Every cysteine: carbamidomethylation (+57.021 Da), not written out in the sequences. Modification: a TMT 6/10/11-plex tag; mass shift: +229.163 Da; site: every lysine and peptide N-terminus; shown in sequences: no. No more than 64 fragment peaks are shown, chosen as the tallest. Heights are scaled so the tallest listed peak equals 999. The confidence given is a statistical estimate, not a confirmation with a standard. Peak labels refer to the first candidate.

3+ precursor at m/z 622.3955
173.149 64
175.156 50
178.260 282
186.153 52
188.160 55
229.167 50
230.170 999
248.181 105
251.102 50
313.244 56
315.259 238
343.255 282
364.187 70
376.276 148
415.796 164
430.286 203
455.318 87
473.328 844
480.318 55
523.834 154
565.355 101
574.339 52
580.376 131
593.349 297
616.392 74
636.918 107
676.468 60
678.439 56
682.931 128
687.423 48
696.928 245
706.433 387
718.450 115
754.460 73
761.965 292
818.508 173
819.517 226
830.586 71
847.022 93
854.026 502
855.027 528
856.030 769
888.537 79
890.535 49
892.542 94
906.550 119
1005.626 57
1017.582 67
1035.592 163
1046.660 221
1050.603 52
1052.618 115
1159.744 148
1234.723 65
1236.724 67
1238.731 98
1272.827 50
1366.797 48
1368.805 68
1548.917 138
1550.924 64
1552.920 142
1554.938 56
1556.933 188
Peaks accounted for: 376.276 y1 +K; 473.328 y2 +P; 830.586 y3 +K; 415.796 y3++; 480.318 y4++ +E; 1046.660 y5 +S; 523.834 y5++; 1159.744 y6 +L; 580.376 y6++; 1272.827 y7 +L; 636.918 y7++; 718.450 y8++ +Y; 761.965 y9++ +S; 343.255 b1 +L; 430.286 b2 +S; 593.349 b3 +Y; 706.433 b4 +L; 819.517 b5 +L; 906.550 b6 +S; 1035.592 b7 +E; 696.928 b8++ +K; 455.318 y2-H2O; 888.537 b6-H2O; 1017.582 b7-H2O; 315.259 a1; 565.355 a3; 678.439 a4; 616.392 precursor-H2O+++; 251.102 int. SY; 364.187 int. SYL; 574.339 int. SEK; 687.423 int. LSEK; 230.170 whole tag
Best match: LSYLLSEKPK, confident, 99%
Mods: only the fixed ones
Monoisotopic mass: 1864.1642 Da
Intensity explained: 59%
Cleavages seen: 9 of 9
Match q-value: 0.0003
Measured neutral mass: 1864.165 Da
Order taken from the database: none

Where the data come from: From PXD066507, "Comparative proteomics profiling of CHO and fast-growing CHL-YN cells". Species sampled: Cricetulus griseus. The sample: tmt channels: CHO-K1-IgG cells, CHL-YN-IgG cells, lung tissue (triplicates); fraction: 23. The protease here was trypsin. Note that the data were acquired on Orbitrap Fusion Lumos with HCD fragmentation.